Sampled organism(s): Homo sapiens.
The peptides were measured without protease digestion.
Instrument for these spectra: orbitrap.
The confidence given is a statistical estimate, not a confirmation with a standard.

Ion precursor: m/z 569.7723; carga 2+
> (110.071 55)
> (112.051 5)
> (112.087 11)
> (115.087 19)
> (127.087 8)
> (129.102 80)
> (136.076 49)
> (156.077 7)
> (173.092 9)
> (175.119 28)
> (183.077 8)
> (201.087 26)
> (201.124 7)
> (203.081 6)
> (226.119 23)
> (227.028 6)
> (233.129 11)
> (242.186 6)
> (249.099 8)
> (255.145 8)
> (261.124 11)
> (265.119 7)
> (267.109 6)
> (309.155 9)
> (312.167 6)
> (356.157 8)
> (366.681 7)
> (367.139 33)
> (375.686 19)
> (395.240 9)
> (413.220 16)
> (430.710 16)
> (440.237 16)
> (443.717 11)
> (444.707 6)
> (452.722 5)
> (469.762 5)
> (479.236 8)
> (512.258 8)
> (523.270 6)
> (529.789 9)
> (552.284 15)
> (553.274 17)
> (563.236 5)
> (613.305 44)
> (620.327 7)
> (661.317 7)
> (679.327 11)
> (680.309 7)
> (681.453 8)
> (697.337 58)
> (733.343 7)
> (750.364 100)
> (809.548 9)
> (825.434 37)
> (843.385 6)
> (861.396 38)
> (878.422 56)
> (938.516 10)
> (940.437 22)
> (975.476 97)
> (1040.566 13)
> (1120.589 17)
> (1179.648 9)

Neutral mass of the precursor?
1137.530 Da. Working: subtract the proton mass 1.00728 from the m/z, then multiply by 2.

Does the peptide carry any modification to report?
No modification to report.

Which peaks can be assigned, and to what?
750.364: y6; 975.476: y8; 878.422: y7; 110.071: immonium H; 136.076: immonium Y; 613.305: y5; 861.396: y7-NH3; 201.087: y2-H2O; 226.119: internal PQ; 375.686: y6²⁺; 430.710: y7-H2O²⁺; 233.129: a2; 261.124: b2; 112.087: immonium R-NH3; 356.157: y3; 249.099: internal HE-H2O; 479.236: y8-H2O²⁺; 512.258: y4; 620.327: internal PQHTR; 366.681: y6-H2O²⁺; 733.343: y6-NH3; 523.270: internal QHTR; 267.109: internal HE

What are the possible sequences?
YPQHTRHEA
Certainty: very high